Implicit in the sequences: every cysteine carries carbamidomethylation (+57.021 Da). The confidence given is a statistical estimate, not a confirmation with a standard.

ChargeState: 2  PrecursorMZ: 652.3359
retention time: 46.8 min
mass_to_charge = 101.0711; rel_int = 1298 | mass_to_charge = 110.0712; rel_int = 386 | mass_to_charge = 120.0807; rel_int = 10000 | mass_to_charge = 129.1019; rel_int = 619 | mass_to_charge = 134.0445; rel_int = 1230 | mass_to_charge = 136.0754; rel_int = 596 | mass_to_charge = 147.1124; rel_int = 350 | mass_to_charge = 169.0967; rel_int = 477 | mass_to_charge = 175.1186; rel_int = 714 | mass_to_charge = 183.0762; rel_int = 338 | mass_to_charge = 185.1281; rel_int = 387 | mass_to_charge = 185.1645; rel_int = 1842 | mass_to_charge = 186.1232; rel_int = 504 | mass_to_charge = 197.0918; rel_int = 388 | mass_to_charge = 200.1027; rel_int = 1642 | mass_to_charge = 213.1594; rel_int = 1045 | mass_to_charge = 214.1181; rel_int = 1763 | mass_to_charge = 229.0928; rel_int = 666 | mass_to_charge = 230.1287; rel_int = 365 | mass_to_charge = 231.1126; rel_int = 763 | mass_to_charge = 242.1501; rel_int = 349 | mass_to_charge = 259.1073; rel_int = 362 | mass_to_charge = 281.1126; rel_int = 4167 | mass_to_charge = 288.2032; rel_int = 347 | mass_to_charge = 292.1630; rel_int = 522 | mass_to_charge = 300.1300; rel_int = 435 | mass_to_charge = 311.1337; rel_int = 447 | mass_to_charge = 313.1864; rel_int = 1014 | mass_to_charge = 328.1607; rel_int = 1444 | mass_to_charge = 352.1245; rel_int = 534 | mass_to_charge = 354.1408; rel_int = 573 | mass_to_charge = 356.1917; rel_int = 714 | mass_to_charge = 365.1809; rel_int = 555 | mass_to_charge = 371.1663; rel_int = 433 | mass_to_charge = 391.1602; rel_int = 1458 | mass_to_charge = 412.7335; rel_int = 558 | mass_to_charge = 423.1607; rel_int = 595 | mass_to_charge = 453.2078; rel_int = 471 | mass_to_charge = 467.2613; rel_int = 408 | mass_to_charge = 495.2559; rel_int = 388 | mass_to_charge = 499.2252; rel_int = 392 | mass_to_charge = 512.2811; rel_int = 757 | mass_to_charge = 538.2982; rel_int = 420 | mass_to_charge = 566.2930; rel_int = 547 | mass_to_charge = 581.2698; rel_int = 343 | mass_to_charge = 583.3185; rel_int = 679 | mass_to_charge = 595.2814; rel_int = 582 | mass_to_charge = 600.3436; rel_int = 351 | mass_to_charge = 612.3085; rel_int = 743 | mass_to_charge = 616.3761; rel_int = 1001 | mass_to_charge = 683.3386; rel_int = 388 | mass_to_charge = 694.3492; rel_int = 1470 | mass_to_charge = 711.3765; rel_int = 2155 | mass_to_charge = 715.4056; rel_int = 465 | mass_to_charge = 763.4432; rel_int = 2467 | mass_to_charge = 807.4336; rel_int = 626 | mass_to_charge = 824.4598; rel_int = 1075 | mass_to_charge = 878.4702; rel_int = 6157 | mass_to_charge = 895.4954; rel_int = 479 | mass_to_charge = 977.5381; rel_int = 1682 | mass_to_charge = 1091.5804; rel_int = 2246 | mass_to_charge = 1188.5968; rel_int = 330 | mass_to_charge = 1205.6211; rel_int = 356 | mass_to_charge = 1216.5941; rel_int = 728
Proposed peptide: IVGGNAAQLAQFD
Reliability: 99%
Also possible: none
Monoisotopic mass: 1302.6568 Da; Mass error: +0.3 ppm; Explained intensity: 64%; Protein match: Glycerol-3-phosphate dehydrogenase [NAD(+)], cytoplasmic (GPD1, P21695); Protein's organism: Homo sapiens; Cleavage: one end was not made by the enzyme
Assignments: 101.0711 (imm(Q)), 120.0807 (imm(F)), 134.0445 (y1), 185.1281 (int. LA), 185.1645 (a2), 200.1027 (int. AQ), 213.1594 (b2), 214.1181 (int. VGG), 229.0928 (int. GGN), 242.1501 (int. QL), 281.1126 (y2), 300.1300 (int. GGNA), 313.1864 (int. AQL), 328.1607 (int. VGGN), 391.1602 (y3-H2O), 495.2559 (b6-NH3), 512.2811 (b6), 566.2930 (b7-NH3), 583.3185 (b7), 694.3492 (b8-NH3), 711.3765 (b8), 807.4336 (b9-NH3), 824.4598 (b9), 878.4702 (b10-NH3), 895.4954 (b10)

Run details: Organism: Homo sapiens. Conditions of this sample: material: right atrium biopsy; clinical group: mitral valve regurgitation; fraction: 2. The proteins underwent trypsin digestion. MS2 spectra: HCD, acquired on Q Exactive.